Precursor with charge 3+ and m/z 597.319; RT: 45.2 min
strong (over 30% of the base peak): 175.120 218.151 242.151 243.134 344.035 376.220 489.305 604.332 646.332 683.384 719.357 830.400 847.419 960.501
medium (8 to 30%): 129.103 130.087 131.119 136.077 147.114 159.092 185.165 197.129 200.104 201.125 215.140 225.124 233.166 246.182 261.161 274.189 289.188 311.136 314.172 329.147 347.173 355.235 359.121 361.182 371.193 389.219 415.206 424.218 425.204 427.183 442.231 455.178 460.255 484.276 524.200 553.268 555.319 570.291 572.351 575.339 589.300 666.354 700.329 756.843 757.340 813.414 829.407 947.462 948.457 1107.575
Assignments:
y_1-H2O+ 129.10
y_1-NH3+ 130.09
y_1+ 147.11
int. AQ 200.10
y_2-NH3+ 201.13
int. LE-CO 215.14
y_2+ 218.15
b_2-NH3+ 225.12
int. FL-CO 233.17
b_2+ 242.15
int. LE 243.13
int. FL 261.16
y_3+ 289.19
int. EAQ-H2O 311.14
int. LEA 314.17
int. EAQ 329.15
int. AQF 347.17
b_3+ 355.24
int. QDD 359.12
int. QLE 371.19
y_4+ 376.22
int. QFL 389.22
y_8-H2O++ 415.21
int. QLEA 442.23
int. AQFL 460.26
b_4+ 484.28
y_5+ 489.31
b_5+ 555.32
y_6+ 604.33
b_6-NH3+ 666.35
y_7+ 719.36
b_7-NH3+ 813.41
y_8-H2O+ 829.41
y_8-NH3+ 830.40
y_8+ 847.42
y_9+ 960.50
y_10+ 1107.58
Putative peptide: LQLEAQFLQDDISAAK
Confidence in the match: 99%
Formula: C79H128N20O27 | Intensity explained: 68% | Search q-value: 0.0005 | From protein: Filensin (BFSP1, Q12934) | Protein positions: 158-173 | Species: Homo sapiens | Neutral mass: 1788.935 Da | Order not shown by the fragments: L1-Q2

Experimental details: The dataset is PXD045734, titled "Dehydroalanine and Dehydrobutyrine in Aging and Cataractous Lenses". Origin (species): Homo sapiens. Sample conditions: material: lens fiber cells; extract: urea-insoluble fraction; lens region: outer nucleus. Digestion protease: trypsin. Fragmentation was carried out by HCD, with Q Exactive as the instrument.